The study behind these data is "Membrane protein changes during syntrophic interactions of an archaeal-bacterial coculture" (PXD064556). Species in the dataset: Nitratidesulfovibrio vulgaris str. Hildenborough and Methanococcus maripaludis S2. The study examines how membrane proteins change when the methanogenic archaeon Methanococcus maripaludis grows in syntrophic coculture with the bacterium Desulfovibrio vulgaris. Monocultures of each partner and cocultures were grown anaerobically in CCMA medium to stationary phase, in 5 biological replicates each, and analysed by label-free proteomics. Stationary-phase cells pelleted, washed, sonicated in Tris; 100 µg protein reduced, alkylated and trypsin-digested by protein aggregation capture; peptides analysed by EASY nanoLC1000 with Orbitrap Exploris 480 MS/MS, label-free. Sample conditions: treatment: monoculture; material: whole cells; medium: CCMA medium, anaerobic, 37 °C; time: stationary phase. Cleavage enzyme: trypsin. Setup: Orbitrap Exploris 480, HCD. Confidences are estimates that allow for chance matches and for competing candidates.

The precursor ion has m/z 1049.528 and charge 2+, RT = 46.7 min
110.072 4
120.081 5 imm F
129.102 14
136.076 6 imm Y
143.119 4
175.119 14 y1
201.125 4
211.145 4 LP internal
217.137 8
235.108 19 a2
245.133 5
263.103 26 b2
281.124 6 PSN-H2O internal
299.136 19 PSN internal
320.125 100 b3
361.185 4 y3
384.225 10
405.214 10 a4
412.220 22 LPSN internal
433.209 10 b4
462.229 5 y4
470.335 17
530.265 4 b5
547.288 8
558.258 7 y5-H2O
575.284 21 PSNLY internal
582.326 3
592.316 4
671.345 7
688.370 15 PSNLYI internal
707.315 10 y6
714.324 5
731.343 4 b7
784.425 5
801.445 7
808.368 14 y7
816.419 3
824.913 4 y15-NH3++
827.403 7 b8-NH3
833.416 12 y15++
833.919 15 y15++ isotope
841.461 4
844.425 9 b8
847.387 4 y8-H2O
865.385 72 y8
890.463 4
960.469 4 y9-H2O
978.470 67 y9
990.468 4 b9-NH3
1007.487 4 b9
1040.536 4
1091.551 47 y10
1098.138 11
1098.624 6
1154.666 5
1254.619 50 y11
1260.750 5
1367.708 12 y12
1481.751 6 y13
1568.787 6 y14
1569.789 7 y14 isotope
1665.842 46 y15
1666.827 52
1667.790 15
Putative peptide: DFGLPSNLYILGTMNTADR
Confidence: secure, 99%
Modifications: none
Formula: C92H144N24O30S
Theoretical neutral mass: 2097.0201 Da
Protein: ATP/GTP-binding site motif A (P-loop) (MMP0755, Q6LZ74)
Organism: Methanococcus maripaludis
Neutral mass: 2097.041 Da
Order taken from the database: D1-F2, M14-N15, A17-D18